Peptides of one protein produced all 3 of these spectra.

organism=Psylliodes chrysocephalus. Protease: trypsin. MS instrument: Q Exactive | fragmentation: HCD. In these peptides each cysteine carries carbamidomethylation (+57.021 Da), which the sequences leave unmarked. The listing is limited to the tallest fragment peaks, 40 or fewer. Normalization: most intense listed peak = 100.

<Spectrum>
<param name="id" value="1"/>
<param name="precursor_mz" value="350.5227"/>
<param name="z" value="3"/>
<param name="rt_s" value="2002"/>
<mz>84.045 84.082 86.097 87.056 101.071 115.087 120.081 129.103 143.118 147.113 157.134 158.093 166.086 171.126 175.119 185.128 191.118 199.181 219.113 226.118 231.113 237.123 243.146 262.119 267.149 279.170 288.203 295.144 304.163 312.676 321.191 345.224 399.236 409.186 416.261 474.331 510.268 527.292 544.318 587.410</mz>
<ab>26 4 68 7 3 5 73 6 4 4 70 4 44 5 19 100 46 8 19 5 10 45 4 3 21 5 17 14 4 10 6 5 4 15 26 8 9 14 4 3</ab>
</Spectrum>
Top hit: FFNPQQLR
Certainty: 0.99
Assigned peaks: 84.045: imm(Q-NH3) | 86.097: imm(L/I) | 87.056: imm(N) | 101.071: imm(Q) | 120.081: imm(F) | 158.093: y1-NH3 | 175.119: y1 | 267.149: a2 | 288.203: y2 | 295.144: b2 | 312.676: y5-NH3²⁺ | 321.191: y5²⁺ | 399.236: y3-NH3 | 409.186: b3 | 416.261: y3 | 527.292: y4-NH3 | 544.318: y4

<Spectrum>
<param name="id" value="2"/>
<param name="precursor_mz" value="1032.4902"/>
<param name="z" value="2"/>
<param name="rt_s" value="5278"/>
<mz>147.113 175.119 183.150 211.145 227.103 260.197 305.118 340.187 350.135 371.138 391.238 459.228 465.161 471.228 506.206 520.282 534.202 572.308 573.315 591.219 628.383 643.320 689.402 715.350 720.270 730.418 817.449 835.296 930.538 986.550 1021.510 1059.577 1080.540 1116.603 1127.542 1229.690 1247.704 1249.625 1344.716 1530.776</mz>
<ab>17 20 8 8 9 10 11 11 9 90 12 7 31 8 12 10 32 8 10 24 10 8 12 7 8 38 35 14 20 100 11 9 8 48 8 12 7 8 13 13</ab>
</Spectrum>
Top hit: [Gln->pyro-Glu]-QMQYGEDLGELSPIEMLK
Certainty: 0.99
Assigned peaks: 147.113: y1 | 183.150: internal-PI-CO | 211.145: internal-PI | 260.197: y2 | 340.187: internal-PIE | 350.135: internal-YGE | 371.138: b3 | 391.238: y3 | 465.161: internal-YGED | 471.228: internal-PIEM | 506.206: a4 | 520.282: y4 | 534.202: b4 | 591.219: b5 | 720.270: b6 | 730.418: y6 | 817.449: y7 | 835.296: b7 | 930.538: y8 | 1059.577: y9 | 1116.603: y10 | 1229.690: y11 | 1344.716: y12 | 1530.776: y14

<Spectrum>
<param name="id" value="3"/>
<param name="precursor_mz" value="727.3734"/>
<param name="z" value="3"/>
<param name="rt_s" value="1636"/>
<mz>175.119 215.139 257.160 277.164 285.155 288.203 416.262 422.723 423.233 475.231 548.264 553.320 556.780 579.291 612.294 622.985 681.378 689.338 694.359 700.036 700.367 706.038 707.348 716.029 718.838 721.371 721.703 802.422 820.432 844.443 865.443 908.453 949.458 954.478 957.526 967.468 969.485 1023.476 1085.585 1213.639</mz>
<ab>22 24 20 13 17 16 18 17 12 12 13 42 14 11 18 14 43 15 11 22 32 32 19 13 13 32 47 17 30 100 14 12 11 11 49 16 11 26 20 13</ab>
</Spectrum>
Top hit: ELAHQQIM[Oxidation]QQIYQHQLR
Certainty: 0.99
Assigned peaks: 175.119: y1 | 215.139: a2 | 277.164: y4²⁺ | 288.203: y2 | 416.262: y3 | 422.723: y6²⁺ | 475.231: b8-H2O²⁺ | 548.264: b9²⁺ | 553.320: y4 | 579.291: b5 | 612.294: b10²⁺ | 622.985: y14³⁺ | 681.378: y5 | 689.338: b6-H2O | 706.038: precursor-CH4SO³⁺ | 707.348: b6 | 721.371: precursor-H2O³⁺ | 721.703: precursor-NH3³⁺ | 802.422: b7-H2O | 820.432: b7 | 844.443: y6 | 865.443: y13²⁺ | 949.458: b8-H2O | 957.526: y7 | 967.468: b8 | 969.485: y15²⁺ | 1085.585: y8 | 1213.639: y9

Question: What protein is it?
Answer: Uncharacterized protein (PSYICH_LOCUS1702, A0A9P0CBI3).

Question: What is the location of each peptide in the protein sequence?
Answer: QMQYGEDLGELSPIEMLK (239-256), ELAHQQIMQQIYQHQLR (263-279), FFNPQQLR (301-308).

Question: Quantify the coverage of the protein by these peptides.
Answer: 43 of its 375 residues (11%).